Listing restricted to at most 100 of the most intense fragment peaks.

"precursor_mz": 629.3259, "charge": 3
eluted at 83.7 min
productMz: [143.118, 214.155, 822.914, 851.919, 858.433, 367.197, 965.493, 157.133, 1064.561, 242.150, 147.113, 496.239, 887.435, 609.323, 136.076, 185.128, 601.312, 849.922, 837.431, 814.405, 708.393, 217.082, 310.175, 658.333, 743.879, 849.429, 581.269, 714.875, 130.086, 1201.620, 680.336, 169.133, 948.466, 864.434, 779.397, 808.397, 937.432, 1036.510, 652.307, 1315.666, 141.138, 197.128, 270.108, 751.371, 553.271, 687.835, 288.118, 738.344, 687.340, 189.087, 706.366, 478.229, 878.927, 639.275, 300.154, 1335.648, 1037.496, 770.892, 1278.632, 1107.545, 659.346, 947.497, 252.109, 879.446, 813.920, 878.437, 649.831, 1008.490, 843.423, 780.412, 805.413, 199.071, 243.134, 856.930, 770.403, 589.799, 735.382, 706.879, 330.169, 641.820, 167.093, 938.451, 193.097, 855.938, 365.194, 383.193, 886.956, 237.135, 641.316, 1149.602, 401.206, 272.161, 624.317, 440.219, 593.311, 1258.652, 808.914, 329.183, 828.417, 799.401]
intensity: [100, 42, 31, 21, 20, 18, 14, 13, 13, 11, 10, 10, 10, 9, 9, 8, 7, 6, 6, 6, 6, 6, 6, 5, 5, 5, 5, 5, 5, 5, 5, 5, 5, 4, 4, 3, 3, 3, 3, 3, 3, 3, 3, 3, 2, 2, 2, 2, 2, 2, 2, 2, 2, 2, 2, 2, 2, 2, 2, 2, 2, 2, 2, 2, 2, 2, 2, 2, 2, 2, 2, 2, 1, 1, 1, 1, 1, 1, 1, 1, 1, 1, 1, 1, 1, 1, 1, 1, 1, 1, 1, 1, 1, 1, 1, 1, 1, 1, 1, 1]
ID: [Carbamidomethyl]-LASELNHVQEVLEGYK (70%)
Measured neutral mass: 1884.956 Da
Fragment ions: 147.113 = y1 +K, 310.175 = y2 +Y, 367.197 = y3 +G, 496.239 = y4 +E, 609.323 = y5 +L, 708.393 = y6 +V, 837.431 = y7 +E, 965.493 = y8 +Q, 1064.561 = y9 +V, 1201.620 = y10 +H, 601.312 = y10++, 1315.666 = y11 +N, 658.333 = y11++, 714.875 = y12++ +L, 779.397 = y13++ +E, 822.914 = y14++ +S, 858.433 = y15++ +A, 242.150 = b2 +[Carbamidomethyl]-LA, 329.183 = b3 +S, 130.086 = y1-NH3, 478.229 = y4-H2O, 948.466 = y8-NH3, 706.366 = y12-NH3++, 770.892 = y13-NH3++, 814.405 = y14-NH3++, 849.429 = y15-H2O++, 849.922 = y15-NH3++, 143.118 = a1, 214.155 = a2, 189.087 = int. SE-CO, 199.071 = int. SE-H2O, 217.082 = int. SE, 237.135 = int. HV, 243.134 = int. EL, 252.109 = int. NH, 270.108 = int. ASE-H2O, 288.118 = int. ASE, 300.154 = int. LEG, 365.194 = int. LNH, 136.076 = imm. Y

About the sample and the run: Organism of origin: Homo sapiens. Enzyme: trypsin. Fragmentation: HCD; instrument: Q Exactive.